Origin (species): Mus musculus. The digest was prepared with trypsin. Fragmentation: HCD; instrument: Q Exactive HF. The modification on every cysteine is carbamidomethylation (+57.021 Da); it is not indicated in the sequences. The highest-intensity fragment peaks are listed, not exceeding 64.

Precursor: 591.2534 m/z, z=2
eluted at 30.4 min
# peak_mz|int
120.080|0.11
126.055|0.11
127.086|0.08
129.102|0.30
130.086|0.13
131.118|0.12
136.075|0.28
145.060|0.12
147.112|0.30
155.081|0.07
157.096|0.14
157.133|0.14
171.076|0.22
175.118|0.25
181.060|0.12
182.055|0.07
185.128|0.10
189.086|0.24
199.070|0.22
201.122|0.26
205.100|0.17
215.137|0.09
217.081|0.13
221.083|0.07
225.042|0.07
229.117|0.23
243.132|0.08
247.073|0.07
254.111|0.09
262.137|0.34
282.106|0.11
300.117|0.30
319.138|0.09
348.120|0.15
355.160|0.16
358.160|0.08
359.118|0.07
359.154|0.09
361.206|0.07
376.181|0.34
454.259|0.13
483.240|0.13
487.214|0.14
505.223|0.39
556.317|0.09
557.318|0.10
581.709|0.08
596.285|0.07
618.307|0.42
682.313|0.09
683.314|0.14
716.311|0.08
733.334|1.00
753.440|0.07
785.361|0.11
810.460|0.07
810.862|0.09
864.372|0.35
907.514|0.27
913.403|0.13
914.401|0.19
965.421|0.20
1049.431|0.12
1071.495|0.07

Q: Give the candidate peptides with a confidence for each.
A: ESTMDIENDK
Estimated probability: 0.99

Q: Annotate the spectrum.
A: 129.102 is y1-H2O; 130.086 is y1-NH3; 147.112 is y1; 189.086 is a2; 199.070 is b2-H2O; 201.122 is int. DI-CO; 215.137 is int. IE-CO; 217.081 is b2; 229.117 is int. DI; 243.132 is int. IE; 247.073 is int. MD; 262.137 is y2; 300.117 is b3-H2O; 348.120 is int. TMD; 358.160 is int. DIE; 359.118 is int. END; 359.154 is y3-NH3; 376.181 is y3; 487.214 is y4-H2O; 505.223 is y4; 618.307 is y5; 716.311 is y6-NH3; 733.334 is y6; 864.372 is y7; 965.421 is y8

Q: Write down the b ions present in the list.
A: b2.